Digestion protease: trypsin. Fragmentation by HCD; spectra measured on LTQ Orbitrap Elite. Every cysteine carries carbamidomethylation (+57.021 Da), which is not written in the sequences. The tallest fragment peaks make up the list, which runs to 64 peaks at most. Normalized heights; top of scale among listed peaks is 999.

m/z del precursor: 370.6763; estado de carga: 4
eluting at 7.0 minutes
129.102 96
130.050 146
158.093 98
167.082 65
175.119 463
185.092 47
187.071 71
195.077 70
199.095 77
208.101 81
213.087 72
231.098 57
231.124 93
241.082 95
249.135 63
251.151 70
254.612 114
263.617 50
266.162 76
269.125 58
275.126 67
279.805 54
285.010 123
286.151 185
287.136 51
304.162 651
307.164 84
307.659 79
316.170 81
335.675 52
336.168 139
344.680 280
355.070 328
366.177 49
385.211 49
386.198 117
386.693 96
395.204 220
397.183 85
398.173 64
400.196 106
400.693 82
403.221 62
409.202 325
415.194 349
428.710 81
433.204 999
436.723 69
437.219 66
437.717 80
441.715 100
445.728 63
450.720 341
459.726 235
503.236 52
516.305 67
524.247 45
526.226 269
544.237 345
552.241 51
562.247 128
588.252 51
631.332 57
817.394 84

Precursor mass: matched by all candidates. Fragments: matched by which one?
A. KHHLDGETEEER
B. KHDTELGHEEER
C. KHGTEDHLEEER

A, namely KHHLDGETEEER. b and y ions matched to peaks: 14 for A, 7 for B and 9 for C.

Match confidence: 99%
Fragment annotation: {"175.119": "y1", "304.162": "y2", "433.204": "y3", "562.247": "y4", "266.162": "b2", "403.221": "b3", "516.305": "b4", "631.332": "b5", "316.170": "b5^2+", "344.680": "b6^2+", "817.394": "b7", "409.202": "b7^2+", "459.726": "b8^2+", "524.247": "b9^2+", "158.093": "y1-17", "286.151": "y2-18", "287.136": "y2-17", "415.194": "y3-18", "208.101": "y3-18^2+", "544.237": "y4-18", "249.135": "b2-17", "385.211": "b3-18", "386.198": "b3-17", "307.164": "b5-18^2+", "307.659": "b5-17^2+", "335.675": "b6-18^2+", "336.168": "b6-17^2+", "400.196": "b7-18^2+", "400.693": "b7-17^2+", "450.720": "b8-18^2+", "366.177": "precursor-18^4+", "187.071": "int GE", "213.087": "int ET-18", "231.098": "int ET", "251.151": "int HL", "275.126": "int HH", "503.236": "int HHLD"}